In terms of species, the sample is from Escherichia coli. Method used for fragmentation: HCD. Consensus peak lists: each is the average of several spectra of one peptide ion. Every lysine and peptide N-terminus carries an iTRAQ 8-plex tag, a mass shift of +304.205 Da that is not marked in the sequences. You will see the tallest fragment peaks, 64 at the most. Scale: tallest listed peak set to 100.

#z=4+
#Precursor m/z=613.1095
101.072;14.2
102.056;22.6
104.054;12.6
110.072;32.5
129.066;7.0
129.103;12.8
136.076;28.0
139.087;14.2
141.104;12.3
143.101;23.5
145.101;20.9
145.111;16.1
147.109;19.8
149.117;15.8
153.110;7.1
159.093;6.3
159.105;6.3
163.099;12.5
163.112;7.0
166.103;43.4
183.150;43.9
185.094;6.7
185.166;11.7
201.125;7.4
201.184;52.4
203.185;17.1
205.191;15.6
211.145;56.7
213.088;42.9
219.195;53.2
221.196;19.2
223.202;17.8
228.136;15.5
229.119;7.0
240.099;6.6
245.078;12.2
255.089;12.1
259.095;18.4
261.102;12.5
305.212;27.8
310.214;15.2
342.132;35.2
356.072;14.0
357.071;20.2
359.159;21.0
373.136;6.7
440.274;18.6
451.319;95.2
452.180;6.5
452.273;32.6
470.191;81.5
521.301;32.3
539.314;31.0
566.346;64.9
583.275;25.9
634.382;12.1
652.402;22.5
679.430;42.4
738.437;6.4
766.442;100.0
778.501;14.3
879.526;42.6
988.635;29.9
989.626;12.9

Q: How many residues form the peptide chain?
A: 16 residues long.

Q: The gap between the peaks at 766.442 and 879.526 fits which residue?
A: Between the peaks lies a gap of 113.084, matching leucine or isoleucine (L/I), for which the residue mass is 113.084.

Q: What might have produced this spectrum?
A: FSLNLPDEQIPLVIDK
Probability: 0.99
Competing matches: n/a

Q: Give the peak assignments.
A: imm Q (101.07), imm E (102.06), whole tag (305.21), int PLV (310.21), int PDE (342.13), int DEQ (373.14), y1 (451.32), int PDEQ (470.19), b2-H2O (521.30), b2 (539.31), y2 (566.35), int PDEQI (583.28), b3-H2O (634.38), b3 (652.40), y3 (679.43), a4 (738.44), b4 (766.44), y4 (778.50), b5 (879.53), y6 (988.64), y6 isotope (989.63)

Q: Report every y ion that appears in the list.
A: y1, y2, y3, y4 and y6.

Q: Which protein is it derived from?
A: Sugar phosphatase YbiV (ybiV, P75792), residues 149 to 164.

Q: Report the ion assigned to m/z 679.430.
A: m/z 679.430 corresponds to y3, i.e. the last 3 residues (IDK), charge 1+.

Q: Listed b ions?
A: b2, b3, b4 and b5.